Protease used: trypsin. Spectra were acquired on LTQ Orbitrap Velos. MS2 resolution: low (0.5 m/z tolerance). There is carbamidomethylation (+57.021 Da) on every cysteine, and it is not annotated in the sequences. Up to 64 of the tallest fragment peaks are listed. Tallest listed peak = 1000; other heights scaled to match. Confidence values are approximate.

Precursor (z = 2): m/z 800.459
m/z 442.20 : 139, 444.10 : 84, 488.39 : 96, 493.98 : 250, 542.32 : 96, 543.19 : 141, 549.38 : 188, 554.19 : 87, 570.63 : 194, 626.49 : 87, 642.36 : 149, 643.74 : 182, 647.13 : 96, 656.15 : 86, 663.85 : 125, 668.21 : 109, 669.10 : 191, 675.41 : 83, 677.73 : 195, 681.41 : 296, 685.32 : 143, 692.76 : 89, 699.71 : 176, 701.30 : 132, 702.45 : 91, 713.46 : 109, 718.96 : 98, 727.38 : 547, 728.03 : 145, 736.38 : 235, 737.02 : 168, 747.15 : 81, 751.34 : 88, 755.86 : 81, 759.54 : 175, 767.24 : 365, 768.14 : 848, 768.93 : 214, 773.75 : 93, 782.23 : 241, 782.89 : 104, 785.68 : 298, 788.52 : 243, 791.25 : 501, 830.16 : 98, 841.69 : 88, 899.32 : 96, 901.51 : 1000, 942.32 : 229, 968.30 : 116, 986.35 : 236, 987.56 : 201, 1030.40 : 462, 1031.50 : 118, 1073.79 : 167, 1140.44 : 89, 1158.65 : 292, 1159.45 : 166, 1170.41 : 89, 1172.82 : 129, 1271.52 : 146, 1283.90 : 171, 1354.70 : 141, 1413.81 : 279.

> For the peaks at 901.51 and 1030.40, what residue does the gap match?
They sit 128.89 apart, and that matches glutamate (E) (residue mass 129.04).

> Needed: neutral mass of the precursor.
It comes to 1598.903 Da, via (m/z − 1.00728) × 2.

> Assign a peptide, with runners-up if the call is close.
KSIIKEPESAAEAVK - 0.99

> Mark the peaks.
mz,ion
442.20,b4
542.32,a5 or b10++
570.63,b5
675.41,y7
681.41,b6-H2O
727.38,b14++ or y14-H2O++
791.25,parent-H2O++
901.51,y9
1030.40,y10
1031.50,y10 M+1
1158.65,y11
1159.45,y11 M+1
1283.90,b12
1354.70,b13